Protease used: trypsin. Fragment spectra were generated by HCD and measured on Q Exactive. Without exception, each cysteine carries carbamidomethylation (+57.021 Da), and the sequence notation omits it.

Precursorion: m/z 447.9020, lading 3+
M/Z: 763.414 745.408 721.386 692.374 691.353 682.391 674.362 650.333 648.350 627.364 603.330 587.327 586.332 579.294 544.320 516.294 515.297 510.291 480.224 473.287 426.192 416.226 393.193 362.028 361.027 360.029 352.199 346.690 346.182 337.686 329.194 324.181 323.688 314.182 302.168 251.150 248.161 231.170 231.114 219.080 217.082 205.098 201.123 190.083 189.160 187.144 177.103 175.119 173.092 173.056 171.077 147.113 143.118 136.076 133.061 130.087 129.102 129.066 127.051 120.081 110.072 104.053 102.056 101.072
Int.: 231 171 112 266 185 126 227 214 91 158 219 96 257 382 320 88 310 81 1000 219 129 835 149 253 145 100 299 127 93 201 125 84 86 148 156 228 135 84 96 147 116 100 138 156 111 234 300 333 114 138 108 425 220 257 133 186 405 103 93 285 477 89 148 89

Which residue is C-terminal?
Arginine, symbol R.

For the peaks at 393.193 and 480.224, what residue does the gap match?
The distance between the peaks is 87.031, which fits the residue mass of serine (S), 87.032.

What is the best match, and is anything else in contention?
LHTPATAAVSAM[+15.9949]R
Estimated confidence: very high, 99%
Also possible: nothing close

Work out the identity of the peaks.
y_1 at 175.119, y_3 at 393.193, y_4 at 480.224, y_5 at 579.294, y_6 at 650.333, b_2 at 251.150, b_3 at 352.199, b_7 at 692.374, b_7++ at 346.690, b_8 at 763.414, y_3-CH4SO at 329.194, y_4-CH4SO at 416.226, y_5-CH4SO at 515.297, y_6-CH4SO at 586.332, b_6-H2O at 603.330, b_6-H2O++ at 302.168, b_7-H2O at 674.362, b_7-H2O++ at 337.686, b_8-H2O at 745.408, immonium M at 104.053, immonium H at 110.072

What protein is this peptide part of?
Adducin 2 (ADD2, A0A8V0ZA30, Gallus gallus), residues 228 to 240.

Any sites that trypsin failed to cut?
No site was missed.

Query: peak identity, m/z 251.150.
The m/z 251.150 peak is b_2, meaning the first 2 residues (LH), charge 1+.